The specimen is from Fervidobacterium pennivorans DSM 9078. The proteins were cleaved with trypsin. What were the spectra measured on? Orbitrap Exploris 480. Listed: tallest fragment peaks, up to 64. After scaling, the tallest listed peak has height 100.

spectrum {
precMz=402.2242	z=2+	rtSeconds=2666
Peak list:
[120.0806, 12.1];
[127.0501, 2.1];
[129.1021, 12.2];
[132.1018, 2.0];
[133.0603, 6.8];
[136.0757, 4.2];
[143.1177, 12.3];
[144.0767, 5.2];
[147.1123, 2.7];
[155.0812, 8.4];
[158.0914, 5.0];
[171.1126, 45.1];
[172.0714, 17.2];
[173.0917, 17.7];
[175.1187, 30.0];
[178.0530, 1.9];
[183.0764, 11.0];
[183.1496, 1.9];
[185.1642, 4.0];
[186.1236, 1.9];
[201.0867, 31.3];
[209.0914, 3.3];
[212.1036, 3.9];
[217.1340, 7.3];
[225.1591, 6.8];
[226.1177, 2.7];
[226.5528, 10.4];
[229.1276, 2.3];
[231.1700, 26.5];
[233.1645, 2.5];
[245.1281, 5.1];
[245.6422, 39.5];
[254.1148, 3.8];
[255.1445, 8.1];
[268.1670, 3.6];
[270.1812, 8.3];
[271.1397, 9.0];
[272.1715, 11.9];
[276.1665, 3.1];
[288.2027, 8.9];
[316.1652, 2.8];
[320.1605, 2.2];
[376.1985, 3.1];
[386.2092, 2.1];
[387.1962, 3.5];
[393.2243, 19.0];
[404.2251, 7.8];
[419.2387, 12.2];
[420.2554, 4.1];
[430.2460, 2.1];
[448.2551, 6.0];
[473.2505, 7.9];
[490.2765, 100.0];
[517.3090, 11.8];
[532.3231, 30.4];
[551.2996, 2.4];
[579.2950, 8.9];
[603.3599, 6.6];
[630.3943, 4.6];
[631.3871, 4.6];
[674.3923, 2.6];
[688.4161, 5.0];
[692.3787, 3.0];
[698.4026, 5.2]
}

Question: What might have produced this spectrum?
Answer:
- EAIPFAR (0.99)

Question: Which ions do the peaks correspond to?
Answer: [(120.08, "F immonium"), (158.09, "y1-NH3"), (173.09, "a2"), (175.12, "y1"), (183.08, "b2-H2O"), (201.09, "b2"), (217.13, "internal PF-CO"), (229.13, "y2-NH3"), (245.13, "internal PF"), (245.64, "y4++"), (316.17, "internal PFA"), (376.20, "y3-NH3"), (393.22, "y3"), (473.25, "y4-NH3"), (490.28, "y4"), (603.36, "y5"), (674.39, "y6")]
Probable second peptide in the scan: NGVLFPR [z=2] - b2 172.07, b3 271.14, y2 272.17, y3 419.24, y4 532.32, y5 631.39, y6 688.42